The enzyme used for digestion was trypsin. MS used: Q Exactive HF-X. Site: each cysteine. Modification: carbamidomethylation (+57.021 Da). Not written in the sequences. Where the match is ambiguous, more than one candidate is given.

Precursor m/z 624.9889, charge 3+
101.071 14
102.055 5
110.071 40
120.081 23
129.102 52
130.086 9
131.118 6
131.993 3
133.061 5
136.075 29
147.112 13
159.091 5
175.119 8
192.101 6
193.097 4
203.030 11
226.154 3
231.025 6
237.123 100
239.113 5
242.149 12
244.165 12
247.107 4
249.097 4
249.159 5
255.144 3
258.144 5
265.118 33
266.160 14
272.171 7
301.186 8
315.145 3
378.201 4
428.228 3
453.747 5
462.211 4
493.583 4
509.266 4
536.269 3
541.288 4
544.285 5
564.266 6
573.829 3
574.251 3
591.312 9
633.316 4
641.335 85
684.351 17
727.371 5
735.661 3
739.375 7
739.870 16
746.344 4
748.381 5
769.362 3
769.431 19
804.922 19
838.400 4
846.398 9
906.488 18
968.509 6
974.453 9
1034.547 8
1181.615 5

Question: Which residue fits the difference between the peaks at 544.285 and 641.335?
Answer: The observed gap, 97.050, agrees with the residue mass of proline (P), 97.053.

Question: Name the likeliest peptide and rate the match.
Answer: TYLQWFQHKPGQSPR, probability 0.99

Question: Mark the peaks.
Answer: 101.071 immonium Q, 110.071 immonium H, 120.081 immonium F, 136.075 immonium Y, 159.091 immonium W, 175.119 y1, 226.154 internal KP, 237.123 a2, 242.149 internal LQ, 247.107 b2-18, 255.144 y2-17, 265.118 b2, 266.160 internal HK, 272.171 y2, 315.145 internal QW, 378.201 b3, 428.228 internal LQW, 453.747 y8^2, 462.211 internal QWF, 509.266 y9-17^2, 541.288 internal FQHK, 544.285 y5, 591.312 y10^2, 641.335 y6, 684.351 y11^2, 739.375 y12-18^2, 739.870 y12-17^2, 748.381 y12^2, 769.431 y7, 804.922 y13^2, 906.488 y8, 1034.547 y9, 1181.615 y10

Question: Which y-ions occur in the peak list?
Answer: y1, y2, y5, y6, y7, y8, y9, y10, y11, y12 and y13.